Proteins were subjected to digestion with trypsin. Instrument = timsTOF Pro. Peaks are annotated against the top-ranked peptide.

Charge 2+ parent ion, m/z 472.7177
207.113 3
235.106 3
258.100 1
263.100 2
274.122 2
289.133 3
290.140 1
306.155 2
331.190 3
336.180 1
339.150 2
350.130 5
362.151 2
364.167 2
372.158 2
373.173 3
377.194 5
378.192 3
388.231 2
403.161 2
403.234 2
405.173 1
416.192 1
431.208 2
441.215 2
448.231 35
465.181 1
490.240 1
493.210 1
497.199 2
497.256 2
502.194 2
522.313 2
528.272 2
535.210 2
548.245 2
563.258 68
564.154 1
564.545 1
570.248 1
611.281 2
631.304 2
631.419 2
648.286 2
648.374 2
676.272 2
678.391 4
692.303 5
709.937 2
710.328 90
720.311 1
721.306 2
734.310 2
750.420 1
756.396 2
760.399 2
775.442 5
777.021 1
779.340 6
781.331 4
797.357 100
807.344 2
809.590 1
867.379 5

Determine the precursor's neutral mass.
943.421 Da; that is (m/z − 1.00728) times 2.

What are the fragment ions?
306.155 = y2 +MR | 377.194 = y3 +A | 448.231 = y4 +A | 563.258 = y5 +D | 710.328 = y6 +F | 797.357 = y7 +S | 235.106 = b2 +FS | 497.199 = b4 +FD | 289.133 = y2-NH3 | 431.208 = y4-NH3 | 779.340 = y7-H2O | 364.167 = b3-H2O | 207.113 = a2 | 263.100 = internal FD | 274.122 = internal AAM | 350.130 = internal SFD | 405.173 = internal FDAA

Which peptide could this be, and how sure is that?
FSFDAAMR
Certainty: 99%